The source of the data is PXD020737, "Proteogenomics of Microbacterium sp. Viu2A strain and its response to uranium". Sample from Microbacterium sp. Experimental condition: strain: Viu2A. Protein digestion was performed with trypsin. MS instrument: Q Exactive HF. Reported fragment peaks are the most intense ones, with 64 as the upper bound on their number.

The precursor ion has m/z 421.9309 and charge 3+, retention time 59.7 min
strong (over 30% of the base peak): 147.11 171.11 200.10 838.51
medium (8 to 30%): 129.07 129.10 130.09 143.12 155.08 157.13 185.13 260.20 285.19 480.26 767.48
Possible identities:
  IGAAIASHALVLK 90%
Molecular formula: C58H102N16O15; Cleavages seen: 5 of 12; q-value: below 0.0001; Observed mass: 1262.771 Da
What each peak is:
y_1 147.11
y_2 260.20
y_7 767.48
y_8 838.51
b_2 171.11
y_1-H2O 129.10
y_1-NH3 130.09
a_2 143.12
internal-GA 129.07
internal-AI-CO 157.13
internal-AI 185.13
internal-GAA 200.10